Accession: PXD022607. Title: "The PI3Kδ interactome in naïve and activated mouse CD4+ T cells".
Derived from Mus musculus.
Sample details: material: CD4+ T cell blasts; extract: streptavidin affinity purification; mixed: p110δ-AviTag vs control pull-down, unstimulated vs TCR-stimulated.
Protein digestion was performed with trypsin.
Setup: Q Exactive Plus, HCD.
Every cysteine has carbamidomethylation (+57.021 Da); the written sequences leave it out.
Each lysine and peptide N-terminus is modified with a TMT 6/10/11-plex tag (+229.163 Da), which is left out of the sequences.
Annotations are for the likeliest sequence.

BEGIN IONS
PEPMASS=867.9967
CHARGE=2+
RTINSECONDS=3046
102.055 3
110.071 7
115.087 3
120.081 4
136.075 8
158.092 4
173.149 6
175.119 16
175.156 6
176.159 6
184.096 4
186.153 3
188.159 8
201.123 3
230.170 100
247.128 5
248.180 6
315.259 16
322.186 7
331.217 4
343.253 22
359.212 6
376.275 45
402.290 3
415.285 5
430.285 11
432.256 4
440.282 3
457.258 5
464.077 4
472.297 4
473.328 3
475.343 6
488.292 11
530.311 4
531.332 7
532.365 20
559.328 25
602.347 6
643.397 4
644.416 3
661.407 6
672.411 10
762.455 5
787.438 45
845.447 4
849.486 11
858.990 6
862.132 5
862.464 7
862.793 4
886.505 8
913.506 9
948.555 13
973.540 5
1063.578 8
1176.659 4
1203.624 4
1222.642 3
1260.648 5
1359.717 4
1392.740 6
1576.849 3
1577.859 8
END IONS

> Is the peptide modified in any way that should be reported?
No, none.

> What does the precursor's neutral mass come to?
First m/z − 1.00728, then × 2: 1733.979 Da.

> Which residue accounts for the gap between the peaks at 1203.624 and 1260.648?
Observed difference: 57.024. Matching residue: glycine (G). Residue mass: 57.021.

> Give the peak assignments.
y(1) +K (376.275), y(2) +V (475.343), y(3) +G (532.365), y(4) +E (661.407), y(5) +T (762.455), y(6) +S (849.486), y(7) +V (948.555), y(8) +D (1063.578), y(9) +I (1176.659), y(11) +SE (1392.740), b(1) +L (343.253), b(2) +S (430.285), b(3) +E (559.328), b(4) +I (672.411), b(5) +D (787.438), b(6) +V (886.505), b(7) +S (973.540), b(9) +TE (1203.624), b(10) +G (1260.648), b(11) +V (1359.717), y(4)-H2O (643.397), a(1) (315.259), a(2) (402.290), a(3) (531.332), a(4) (644.416), precursor-H2O²⁺ (858.990), Imm-E (102.055), whole tag (230.170)

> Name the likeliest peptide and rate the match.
{"LSEIDVSTEGVK": "high"}

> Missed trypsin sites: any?
Zero missed sites.

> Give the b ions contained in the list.
b1, b2, b3, b4, b5, b6, b7, b9, b10 and b11.

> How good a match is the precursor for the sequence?
Calculated m/z 867.9981 implies an error of -1.6 ppm.